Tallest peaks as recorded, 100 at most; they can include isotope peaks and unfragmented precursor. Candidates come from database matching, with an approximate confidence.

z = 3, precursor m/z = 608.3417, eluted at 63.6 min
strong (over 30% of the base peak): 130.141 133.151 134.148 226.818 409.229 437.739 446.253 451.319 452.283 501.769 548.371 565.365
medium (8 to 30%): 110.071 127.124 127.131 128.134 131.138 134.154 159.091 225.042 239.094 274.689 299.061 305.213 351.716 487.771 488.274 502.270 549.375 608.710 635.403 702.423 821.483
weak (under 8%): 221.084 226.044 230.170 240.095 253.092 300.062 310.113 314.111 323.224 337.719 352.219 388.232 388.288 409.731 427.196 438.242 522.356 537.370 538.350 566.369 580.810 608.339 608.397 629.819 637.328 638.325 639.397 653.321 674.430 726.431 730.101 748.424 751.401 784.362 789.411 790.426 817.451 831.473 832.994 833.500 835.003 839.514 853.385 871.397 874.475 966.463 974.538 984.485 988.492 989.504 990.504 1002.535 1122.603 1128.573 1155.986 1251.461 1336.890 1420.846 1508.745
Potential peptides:
1. [+304.2071]-FLHDGQWSPK[+304.2071], probability 0.99
Modifications: a TMTpro tag on the N-terminus and a TMTpro tag on K10; Molecular formula: C73[13C]14H129N17[15N]4O21; Matched intensity: 70%; Bonds covered: 9 of 9; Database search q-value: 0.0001; Observed mass: 1822.003 Da; Order not shown by the fragments: none
Ions assigned:
y2: 548.371
tag reporter: 133.151
tag reporter: 130.141
b2: 565.365
y1: 451.319
b6++: 501.769
b5++: 437.739
tag reporter: 134.148
b4++: 409.229
b1: 452.283
y3: 635.403
tag reporter: 134.154
tag reporter: 127.131
tag reporter: 127.124
b3++: 351.716
immonium H: 110.071
b3: 702.423
immonium W: 159.091
tag reporter: 128.134
y4: 821.483
b6++ isotope: 502.270
intact tag: 305.213
tag reporter: 131.138
y2 isotope: 549.375
y2++: 274.689
b4++ isotope: 409.731
b5++ isotope: 438.242
b4: 817.451
b8++: 638.325
precursor+++: 608.339
b6: 1002.535
internal HD: 253.092
b5: 874.475
b2 isotope: 566.369
a2: 537.370
a3: 674.430
internal HDG: 310.113
b3++ isotope: 352.219
a6: 974.538

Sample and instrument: Cleaved with trypsin. Mass spectrometer used: Orbitrap Fusion Lumos.